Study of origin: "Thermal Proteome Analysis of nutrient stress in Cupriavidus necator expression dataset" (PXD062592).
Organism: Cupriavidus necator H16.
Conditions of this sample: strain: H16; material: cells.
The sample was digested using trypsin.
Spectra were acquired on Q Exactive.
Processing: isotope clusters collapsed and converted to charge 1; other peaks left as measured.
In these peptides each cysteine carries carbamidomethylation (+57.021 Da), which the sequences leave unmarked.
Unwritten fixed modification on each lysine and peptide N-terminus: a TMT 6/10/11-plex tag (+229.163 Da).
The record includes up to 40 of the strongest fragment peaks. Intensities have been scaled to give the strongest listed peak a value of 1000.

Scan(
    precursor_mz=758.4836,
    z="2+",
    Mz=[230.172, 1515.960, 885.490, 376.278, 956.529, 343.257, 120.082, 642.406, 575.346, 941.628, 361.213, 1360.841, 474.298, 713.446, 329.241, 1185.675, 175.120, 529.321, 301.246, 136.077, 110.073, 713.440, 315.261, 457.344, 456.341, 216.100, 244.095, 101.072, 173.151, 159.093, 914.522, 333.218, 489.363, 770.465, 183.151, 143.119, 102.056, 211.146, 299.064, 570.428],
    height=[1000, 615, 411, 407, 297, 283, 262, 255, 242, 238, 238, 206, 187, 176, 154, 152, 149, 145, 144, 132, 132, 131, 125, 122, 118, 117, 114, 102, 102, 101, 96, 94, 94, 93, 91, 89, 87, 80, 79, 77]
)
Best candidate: MLTPIELIK, 99%
Monoisotopic mass: 1514.9512 Da
Explained intensity: 43%
Backbone bonds with an ion: 6 of 8
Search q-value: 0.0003
Protein: Dehydrogenase with different specificities (Related to short-chain alcohol dehydrogenases) (H16_A0931, Q0KD44)
Position in protein: 116-124
Organism: Cupriavidus necator
Precursor neutral mass: 1514.953 Da
Stretches of unproven order: P4-E6
Ions assigned:
102.06 → imm E
230.17 → cleaved tag
333.22 → a1
361.21 → b1
376.28 → y1
474.30 → b2
489.36 → y2
575.35 → b3
914.52 → b6
941.63 → y6
1515.96 → p